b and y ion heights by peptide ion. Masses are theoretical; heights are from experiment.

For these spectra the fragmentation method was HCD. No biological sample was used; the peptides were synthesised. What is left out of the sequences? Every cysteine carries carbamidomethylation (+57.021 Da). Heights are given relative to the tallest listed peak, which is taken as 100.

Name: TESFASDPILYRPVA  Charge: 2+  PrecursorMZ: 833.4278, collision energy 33
231.0975 5 b2
286.1761 8 y3
318.1296 5 b3
442.2773 18 y4
464.7844 3 y8++
536.2351 2 b5
605.3406 19 y5
718.4246 19 y6
738.2941 2 b7
831.5087 4 y7
928.5615 100 y8
1043.5884 12 y9
1130.6205 26 y10
1380.6794 2 b12

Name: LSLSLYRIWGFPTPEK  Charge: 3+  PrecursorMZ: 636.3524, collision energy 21
147.1128 2 y1
201.1234 53 b2
286.1579 5 y5++
314.2074 5 b3
359.6921 2 y6++
373.2082 6 y3
401.2395 9 b4
417.2476 6 b7++
473.7896 4 b8++
481.2425 5 y8++
514.3235 5 b5
566.8293 7 b9++
571.3086 19 y5
595.3400 4 b10++
615.8351 8 y10++
668.8743 5 b11++
697.3668 47 y11++
718.3770 4 y6
753.9088 33 y12++
775.3985 20 y7
797.4248 100 y13++
833.4880 2 b7
853.9669 92 y14++
897.4828 54 y15++
946.5720 6 b8
961.4778 6 y8
1074.5619 1 y9
1189.6729 1 b10

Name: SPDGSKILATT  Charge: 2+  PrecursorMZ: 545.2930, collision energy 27
120.0655 61 y1
185.0921 52 b2
221.1132 85 y2
292.1503 9 y3
300.1190 28 b3
357.1405 7 b4
399.7214 6 b8++
435.2400 22 b9++
444.1725 11 b5
485.7638 48 b10++
501.7769 87 y10++
572.2675 9 b6
646.4134 6 y6
685.3515 31 b7
733.4454 7 y7
790.4669 24 y8
798.4356 43 b8
869.4727 100 b9
905.4938 44 y9
970.5204 41 b10

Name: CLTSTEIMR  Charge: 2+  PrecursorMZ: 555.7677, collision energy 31
175.1190 6 y1
274.1220 17 b2
306.1594 4 y2
375.1697 10 b3
419.2435 6 y3
548.2861 7 y4
649.3338 14 y5
736.3658 33 y6
837.4135 100 y7
950.4976 7 y8

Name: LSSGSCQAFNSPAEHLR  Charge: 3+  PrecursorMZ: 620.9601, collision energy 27
175.1190 6 y1
201.1234 21 b2
288.2030 3 y2
361.7008 24 y6++
405.2169 10 y7++
425.2619 11 y3
462.2383 6 y8++
535.7725 8 y9++
571.2911 13 y10++
625.3416 7 y5
635.3204 8 y11++
715.3357 19 y12++
720.2981 3 b7
722.3944 63 y6
758.8517 14 y13++
787.3624 34 y14++
791.3352 2 b8
809.4265 28 y7
830.8785 100 y15++
874.3945 95 y16++
923.4694 35 y8
1070.5377 24 y9
1141.5748 16 y10
1269.6334 6 y11